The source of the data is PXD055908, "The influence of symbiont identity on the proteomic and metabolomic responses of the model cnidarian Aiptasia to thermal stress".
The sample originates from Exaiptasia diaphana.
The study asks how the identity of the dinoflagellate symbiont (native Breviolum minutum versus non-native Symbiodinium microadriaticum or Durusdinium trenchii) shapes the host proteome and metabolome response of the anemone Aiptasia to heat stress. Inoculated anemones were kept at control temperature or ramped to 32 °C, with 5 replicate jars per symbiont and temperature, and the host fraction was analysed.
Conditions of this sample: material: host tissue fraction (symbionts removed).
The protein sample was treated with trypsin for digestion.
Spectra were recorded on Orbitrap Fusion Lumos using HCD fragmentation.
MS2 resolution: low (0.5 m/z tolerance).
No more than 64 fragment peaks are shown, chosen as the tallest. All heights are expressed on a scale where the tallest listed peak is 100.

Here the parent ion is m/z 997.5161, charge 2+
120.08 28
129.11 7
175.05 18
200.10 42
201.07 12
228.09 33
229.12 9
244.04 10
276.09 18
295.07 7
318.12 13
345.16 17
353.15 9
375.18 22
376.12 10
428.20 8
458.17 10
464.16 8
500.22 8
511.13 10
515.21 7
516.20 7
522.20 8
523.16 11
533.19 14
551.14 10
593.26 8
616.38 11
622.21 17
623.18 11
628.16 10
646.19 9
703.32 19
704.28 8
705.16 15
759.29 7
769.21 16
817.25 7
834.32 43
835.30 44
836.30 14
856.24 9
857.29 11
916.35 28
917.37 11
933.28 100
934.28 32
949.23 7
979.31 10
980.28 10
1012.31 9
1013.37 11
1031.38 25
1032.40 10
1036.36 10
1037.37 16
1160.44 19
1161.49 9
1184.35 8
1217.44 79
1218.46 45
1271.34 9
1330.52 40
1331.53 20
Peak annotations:
  120.08 imm(F)
  175.05 y1
  318.12 b3-H2O
  345.16 y3
  458.17 y4
  464.16 b4
  511.13 y5-H2O
  523.16 a5
  533.19 b5-H2O
  551.14 b5
  616.38 y6
  646.19 b6-H2O
  703.32 y7
  704.28 y7 isotope
  759.29 b7-H2O
  817.25 b8-NH3
  834.32 b8
  916.35 y9
  917.37 y9 isotope
  1013.37 y10-H2O
  1031.38 y10
  1032.40 y10 isotope
  1160.44 y11
  1161.49 y11 isotope
  1217.44 y12
  1218.46 y12 isotope
  1330.52 y13
  1331.53 y13 isotope
Sequence: STFQSILGEDNVSSALAVR - 0.99
Elemental formula: C85H140N24O31
Calculated monoisotopic mass: 1993.0116 Da
Mass error: +3.0 ppm
Backbone bonds with an ion: 12 of 18
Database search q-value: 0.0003
Measured neutral mass: 1993.018 Da
Stretches of unproven order: S1-Q4, N11-V12, S14-A15, A17-V18